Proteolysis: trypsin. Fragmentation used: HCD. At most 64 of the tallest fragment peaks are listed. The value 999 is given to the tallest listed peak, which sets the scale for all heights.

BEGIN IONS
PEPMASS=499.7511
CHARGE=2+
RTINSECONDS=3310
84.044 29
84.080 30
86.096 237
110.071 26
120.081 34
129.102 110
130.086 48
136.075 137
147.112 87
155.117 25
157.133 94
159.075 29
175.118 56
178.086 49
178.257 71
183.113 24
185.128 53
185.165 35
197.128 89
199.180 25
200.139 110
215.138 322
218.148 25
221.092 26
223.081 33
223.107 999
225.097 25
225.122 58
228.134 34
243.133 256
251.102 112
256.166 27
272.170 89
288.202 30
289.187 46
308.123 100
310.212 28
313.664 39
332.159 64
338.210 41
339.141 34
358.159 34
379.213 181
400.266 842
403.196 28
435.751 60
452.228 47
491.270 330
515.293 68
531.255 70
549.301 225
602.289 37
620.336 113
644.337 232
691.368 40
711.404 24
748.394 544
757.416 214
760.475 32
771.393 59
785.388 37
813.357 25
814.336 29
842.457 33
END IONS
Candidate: SYGAAPYAAK - secure, 99%
Mods: none | Formula: C46H67N11O14 | Precursor error: +0.8 ppm | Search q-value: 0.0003 | Measured neutral mass: 997.488 Da
Peaks accounted for: imm K-NH3 (84.080); y1-H2O (129.102); y1-NH3 (130.086); imm Y (136.075); y1 (147.112); y2-H2O (200.139); y2 (218.148); a2 (223.107); b2 (251.102); y3 (289.187); b3 (308.123); int(APY) (332.159); int(AAPY) (403.196); y5 (549.301); y6 (620.336); y7 (691.368); y8 (748.394)